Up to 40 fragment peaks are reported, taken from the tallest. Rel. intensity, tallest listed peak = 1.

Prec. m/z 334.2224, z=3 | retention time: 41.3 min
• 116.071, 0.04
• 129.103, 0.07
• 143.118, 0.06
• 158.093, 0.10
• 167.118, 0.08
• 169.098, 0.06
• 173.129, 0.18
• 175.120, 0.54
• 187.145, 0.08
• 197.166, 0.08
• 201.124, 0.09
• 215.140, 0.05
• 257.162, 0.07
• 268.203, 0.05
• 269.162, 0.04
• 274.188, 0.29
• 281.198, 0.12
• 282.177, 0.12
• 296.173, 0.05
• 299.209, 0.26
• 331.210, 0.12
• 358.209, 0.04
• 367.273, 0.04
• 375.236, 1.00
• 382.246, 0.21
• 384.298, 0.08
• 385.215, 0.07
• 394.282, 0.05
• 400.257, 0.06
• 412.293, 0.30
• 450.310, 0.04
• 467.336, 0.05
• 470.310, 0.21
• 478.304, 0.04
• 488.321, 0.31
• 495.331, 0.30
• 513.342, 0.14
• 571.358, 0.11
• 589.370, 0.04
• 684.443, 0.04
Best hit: KGLLTLTVR, probability 0.99
Mods: none; Molecular formula: C45H85N13O12; Monoisotopic mass: 999.6441 Da; Precursor error: +1.3 ppm; Intensity explained: 79%; Bonds covered: 6 of 8; Protein: Pro-interleukin-16 (IL16, Q14005); Protein positions: 292-300; Organism: Homo sapiens; Precursor neutral mass: 999.645 Da; Residues the ladder does not order: K1-L3
Ions assigned: 158.093 y1-NH3+, 169.098 b2-NH3+, 173.129 int TV-CO, 175.120 y1+, 187.145 int LT-CO, 201.124 int TV, 215.140 int LT, 257.162 y2-NH3+, 274.188 y2+, 281.198 b3-H2O+, 299.209 b3+, 358.209 y3-NH3+, 375.236 y3+, 384.298 a4+, 394.282 b4-H2O+, 412.293 b4+, 470.310 y4-H2O+, 488.321 y4+, 495.331 b5-H2O+, 513.342 b5+, 571.358 y5-H2O+, 589.370 y5+, 684.443 y6-H2O+

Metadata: Biological source: Homo sapiens. Proteins were subjected to digestion with trypsin. Acquired with HCD fragmentation.